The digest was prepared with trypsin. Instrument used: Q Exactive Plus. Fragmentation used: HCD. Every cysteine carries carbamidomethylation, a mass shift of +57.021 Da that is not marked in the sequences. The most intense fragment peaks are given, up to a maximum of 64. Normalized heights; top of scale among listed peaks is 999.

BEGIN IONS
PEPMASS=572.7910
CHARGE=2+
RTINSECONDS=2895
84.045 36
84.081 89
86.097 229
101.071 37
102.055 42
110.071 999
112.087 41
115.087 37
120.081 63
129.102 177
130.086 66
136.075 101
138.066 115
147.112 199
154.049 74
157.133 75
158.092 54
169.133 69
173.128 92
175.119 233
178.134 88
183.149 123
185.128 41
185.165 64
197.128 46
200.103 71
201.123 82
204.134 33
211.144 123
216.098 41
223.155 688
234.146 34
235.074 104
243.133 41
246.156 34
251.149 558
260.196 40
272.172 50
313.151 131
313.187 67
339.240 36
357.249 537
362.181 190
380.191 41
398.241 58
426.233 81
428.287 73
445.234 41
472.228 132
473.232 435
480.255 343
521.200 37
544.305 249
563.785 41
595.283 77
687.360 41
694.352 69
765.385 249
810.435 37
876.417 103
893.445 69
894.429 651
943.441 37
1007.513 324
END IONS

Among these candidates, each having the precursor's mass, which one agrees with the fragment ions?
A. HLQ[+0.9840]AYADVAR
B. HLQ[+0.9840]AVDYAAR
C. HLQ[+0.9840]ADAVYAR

It is B, HLQ[+0.9840]AVDYAAR.

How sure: 0.99
Ion assignments: 175.119 is y1, 246.156 is y2, 480.255 is y4, 595.283 is y5, 694.352 is y6, 765.385 is y7, 894.429 is y8, 1007.513 is y9, 251.149 is b2, 380.191 is b3, 158.092 is y1-NH3, 876.417 is y8-H2O, 362.181 is b3-H2O, 223.155 is a2, 563.785 is prec-H2O 2+, 243.133 is internal-LQ[+0.9840], 86.097 is L/I immonium, 110.071 is H immonium, 112.087 is R-NH3 immonium, 136.075 is Y immonium